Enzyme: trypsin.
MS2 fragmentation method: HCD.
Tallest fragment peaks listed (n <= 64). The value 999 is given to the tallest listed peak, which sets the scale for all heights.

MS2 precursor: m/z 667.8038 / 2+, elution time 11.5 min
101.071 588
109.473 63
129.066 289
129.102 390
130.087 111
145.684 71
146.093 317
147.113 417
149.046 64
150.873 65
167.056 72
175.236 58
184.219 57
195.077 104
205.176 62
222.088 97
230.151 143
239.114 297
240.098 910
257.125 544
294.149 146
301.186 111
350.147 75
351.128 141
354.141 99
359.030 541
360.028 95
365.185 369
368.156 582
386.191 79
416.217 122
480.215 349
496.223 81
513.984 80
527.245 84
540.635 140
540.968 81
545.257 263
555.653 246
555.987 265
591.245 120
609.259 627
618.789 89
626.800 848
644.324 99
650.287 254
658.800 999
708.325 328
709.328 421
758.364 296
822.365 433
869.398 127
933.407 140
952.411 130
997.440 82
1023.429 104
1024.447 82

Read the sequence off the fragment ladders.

Since the precursor at m/z 667.8038 has charge 2+, its neutral mass is 1333.593 Da.

y ladder as read from the C-terminus, with water plus a proton (19.018) as the base:
y1 147.113: +128.095 = K
y2 294.149: +147.036 = M(+15.99)
y3 365.185: +71.036 = A
y4 480.215: +115.030 = D
y5 609.259: +129.044 = E
y6 708.325: +99.066 = V
y7 822.365: +114.040 = N
The whole peptide (MH+) lies 512.24 above the last y ion, matching unidentified residues

These singly charged ions give only part of the sequence: (512.24 Da)NVEDAM[Oxidation]K.

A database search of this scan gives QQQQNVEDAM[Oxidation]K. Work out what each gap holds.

QQQQ weighs 512.234, for the gap of 512.24.
Calculated mass 1333.593 Da; observed 1333.593 Da.

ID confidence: 99%
Peak assignments: [(101.071, "a1"), (129.102, "y1-H2O"), (130.087, "y1-NH3"), (147.113, "y1"), (230.151, "y2-CH4SO"), (239.114, "b2-H2O"), (240.098, "b2-NH3"), (257.125, "b2"), (294.149, "y2"), (301.186, "y3-CH4SO"), (365.185, "y3"), (368.156, "b3-NH3"), (416.217, "y4-CH4SO"), (480.215, "y4"), (545.257, "y5-CH4SO"), (591.245, "y5-H2O"), (609.259, "y5"), (644.324, "y6-CH4SO"), (658.800, "precursor-H2O²⁺"), (708.325, "y6"), (709.328, "b6-NH3"), (822.365, "y7"), (933.407, "y8-NH3"), (952.411, "b8-H2O")]